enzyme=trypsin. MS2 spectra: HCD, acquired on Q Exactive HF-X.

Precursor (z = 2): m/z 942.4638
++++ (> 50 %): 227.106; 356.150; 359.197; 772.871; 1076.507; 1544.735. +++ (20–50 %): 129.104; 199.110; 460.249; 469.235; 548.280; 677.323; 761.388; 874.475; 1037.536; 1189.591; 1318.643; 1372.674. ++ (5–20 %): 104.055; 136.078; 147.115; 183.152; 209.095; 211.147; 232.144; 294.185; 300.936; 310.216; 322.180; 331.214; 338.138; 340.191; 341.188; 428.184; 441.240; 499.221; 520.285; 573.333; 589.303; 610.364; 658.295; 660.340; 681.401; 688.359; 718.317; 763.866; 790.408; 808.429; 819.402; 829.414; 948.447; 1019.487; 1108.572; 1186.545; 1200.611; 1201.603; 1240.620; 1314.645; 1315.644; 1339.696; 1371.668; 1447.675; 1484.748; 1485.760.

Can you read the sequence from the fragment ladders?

The precursor ion (m/z 942.4638, charge 2+) has a neutral mass of 1882.913 Da.

Take water plus a proton (19.018) as the start and read the y series from the C-terminus:
y1 147.115: +128.097 = K
y3 359.197: +212.082 = a gap that could be D + P
y4 460.249: +101.052 = T
y5 573.333: +113.084 = L/I
y6 688.359: +115.026 = D
y7 819.402: +131.043 = M
y8 948.447: +129.045 = E
y9 1019.487: +71.040 = A
y10 1076.507: +57.020 = G
y11 1189.591: +113.084 = L/I
y12 1318.643: +129.052 = E
y13 1447.675: +129.032 = E
y14 1544.735: +97.060 = P
The gap from the last y ion to the whole peptide (MH+) is 339.19, which corresponds to residues left unassigned

b series from the N-terminal end, starting value H+ (1.007):
b2 227.106: +226.099 = a gap that could be E + P
b3 340.191: +113.085 = L/I

The steps fix <226.099>LPEELGAEMDLT<212.082>K, where a mass stands for residues that they leave open. Mass does not tell L from I, so L stands for either.

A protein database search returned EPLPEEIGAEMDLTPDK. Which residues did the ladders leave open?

226.099 Da is EP, whose residues add up to 226.095.
212.082 Da is PD, whose residues add up to 212.080.
Total: 1882.887 Da calculated, 1882.913 Da from the precursor.

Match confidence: 99%
Fragment annotation: {"147.115": "y1 +K", "359.197": "y3 +PD", "460.249": "y4 +T", "573.333": "y5 +L", "688.359": "y6 +D", "819.402": "y7 +M", "948.447": "y8 +E", "1019.487": "y9 +A", "1076.507": "y10 +G", "1189.591": "y11 +I", "1318.643": "y12 +E", "1447.675": "y13 +E", "1544.735": "y14 +P", "772.871": "y14^2+", "829.414": "y15^2+ +L", "227.106": "b2 +EP", "340.191": "b3 +L", "129.104": "y1-H2O", "341.188": "y3-H2O", "763.866": "y14-H2O^2+", "209.095": "b2-H2O", "322.180": "b3-H2O", "548.280": "b5-H2O", "677.323": "b6-H2O", "790.408": "b7-H2O", "199.110": "a2", "183.152": "int PL-CO", "211.147": "int PL", "338.138": "int PEE-H2O", "356.150": "int PEE", "469.235": "int LPEE", "104.055": "imm(M)"}